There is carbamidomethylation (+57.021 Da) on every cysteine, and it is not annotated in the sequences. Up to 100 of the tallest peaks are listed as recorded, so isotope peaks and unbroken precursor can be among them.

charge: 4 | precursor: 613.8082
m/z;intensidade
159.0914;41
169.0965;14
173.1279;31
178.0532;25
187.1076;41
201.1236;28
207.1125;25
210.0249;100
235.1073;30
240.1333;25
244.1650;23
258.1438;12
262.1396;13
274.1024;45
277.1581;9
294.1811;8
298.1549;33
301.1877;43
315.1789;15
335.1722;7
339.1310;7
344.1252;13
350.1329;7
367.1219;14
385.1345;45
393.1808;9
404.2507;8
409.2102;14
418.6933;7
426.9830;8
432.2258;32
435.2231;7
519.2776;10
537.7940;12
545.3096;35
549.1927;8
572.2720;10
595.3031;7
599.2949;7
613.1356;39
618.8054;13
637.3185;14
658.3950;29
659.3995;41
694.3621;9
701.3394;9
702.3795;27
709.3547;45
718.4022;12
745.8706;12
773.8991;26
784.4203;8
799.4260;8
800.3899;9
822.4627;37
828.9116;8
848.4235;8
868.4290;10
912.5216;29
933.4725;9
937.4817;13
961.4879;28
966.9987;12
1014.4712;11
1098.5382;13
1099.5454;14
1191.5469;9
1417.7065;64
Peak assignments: 404.2507 = y_3 +KEK | 519.2776 = y_4 +D | 718.4022 = y_6 +AK | 961.4879 = y_8 +NE | 537.7940 = y_9²⁺ +I | 595.3031 = y_10²⁺ +D | 1417.7065 = y_12 +PM | 709.3547 = y_12²⁺ | 187.1076 = b_2 +VS | 258.1438 = b_3 +A | 745.8706 = b_13²⁺ | 966.9987 = b_17²⁺ | 315.1789 = y_5-H2O²⁺ | 169.0965 = b_2-H2O | 240.1333 = b_3-H2O | 274.1024 = SAD internal | 344.1252 = PMD internal | 350.1329 = DFS internal | 159.0914 = imm(W)
Peptide: VSADFSIWKPMDINEAKDKEK via the M+1 peak
Reliability: very likely
Elemental formula: C109H171N27O35S; Calculated mass: 2450.2152 Da; Share of listed intensity explained: 30%; Cleavages seen: 9 of 20; Stretches of unproven order: V1-S2, D4-K9, P10-M11, N14-E15, A16-K17, K19-K21
Apparently also in the isolation window: EGTDYLIMGPK [z=2] - 244.1650 = y_2 | 301.1877 = y_3 | 432.2258 = y_4 | 545.3096 = y_5 | 658.3950 = y_6

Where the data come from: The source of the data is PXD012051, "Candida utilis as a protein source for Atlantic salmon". Sampled organism(s): Salmo salar. Conditions of this sample: material: blood plasma. Digestion was done with trypsin. Spectra were acquired on Q Exactive.